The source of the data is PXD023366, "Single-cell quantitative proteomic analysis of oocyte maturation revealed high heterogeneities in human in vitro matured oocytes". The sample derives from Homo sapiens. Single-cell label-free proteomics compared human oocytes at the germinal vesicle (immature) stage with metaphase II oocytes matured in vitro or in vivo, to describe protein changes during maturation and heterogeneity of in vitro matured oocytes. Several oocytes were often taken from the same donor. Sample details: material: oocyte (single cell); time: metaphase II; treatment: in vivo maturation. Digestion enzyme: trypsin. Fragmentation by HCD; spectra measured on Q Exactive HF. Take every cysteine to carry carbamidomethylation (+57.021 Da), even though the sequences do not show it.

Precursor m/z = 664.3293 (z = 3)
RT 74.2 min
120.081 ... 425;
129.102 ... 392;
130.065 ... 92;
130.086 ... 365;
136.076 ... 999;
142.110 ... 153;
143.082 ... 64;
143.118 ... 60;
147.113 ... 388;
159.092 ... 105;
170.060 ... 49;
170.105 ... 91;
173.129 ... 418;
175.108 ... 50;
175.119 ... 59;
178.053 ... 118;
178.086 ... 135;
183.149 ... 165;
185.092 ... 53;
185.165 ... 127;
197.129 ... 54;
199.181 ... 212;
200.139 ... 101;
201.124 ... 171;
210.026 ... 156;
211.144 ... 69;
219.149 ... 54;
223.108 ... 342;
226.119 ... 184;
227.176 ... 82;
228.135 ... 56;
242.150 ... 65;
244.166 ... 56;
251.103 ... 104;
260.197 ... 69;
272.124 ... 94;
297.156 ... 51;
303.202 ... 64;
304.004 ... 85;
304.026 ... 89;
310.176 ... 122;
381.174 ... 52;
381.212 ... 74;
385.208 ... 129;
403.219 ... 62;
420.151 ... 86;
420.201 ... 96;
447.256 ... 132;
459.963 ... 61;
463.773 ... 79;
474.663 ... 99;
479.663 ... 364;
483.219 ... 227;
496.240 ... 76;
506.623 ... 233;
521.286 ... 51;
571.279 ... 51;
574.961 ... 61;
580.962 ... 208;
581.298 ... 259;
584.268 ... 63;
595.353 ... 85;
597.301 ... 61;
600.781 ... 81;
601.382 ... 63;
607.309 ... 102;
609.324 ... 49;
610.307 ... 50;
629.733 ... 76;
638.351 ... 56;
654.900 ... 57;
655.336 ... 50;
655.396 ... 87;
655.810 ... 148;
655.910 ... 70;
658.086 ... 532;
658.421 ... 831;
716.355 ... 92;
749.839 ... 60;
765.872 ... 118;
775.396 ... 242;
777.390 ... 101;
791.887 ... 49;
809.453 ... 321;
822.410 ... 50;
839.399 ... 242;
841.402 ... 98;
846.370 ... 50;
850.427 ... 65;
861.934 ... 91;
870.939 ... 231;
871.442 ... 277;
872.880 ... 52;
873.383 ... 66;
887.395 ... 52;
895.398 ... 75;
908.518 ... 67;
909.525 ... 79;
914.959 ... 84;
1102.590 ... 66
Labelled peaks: 129.102 y1-H2O, 130.086 y1-NH3, 136.076 Imm-Y, 147.113 y1, 223.108 a2, 251.103 b2, 310.176 y2, 381.212 y3, 385.208 SPLS internal, 580.962 y16+++, 581.298 y16+++ 13C, 638.351 y6, 765.872 y14++, 822.410 y15++, 850.427 y8, 861.934 y16-H2O++, 870.939 y16++, 871.442 y16++ 13C
Best match: YSPLSVLTIEPDGSIAYK and a calcium ion in place of two protons (+37.947 Da), position not fixed by the fragments (confidence 0.40); none of these (confidence 0.60)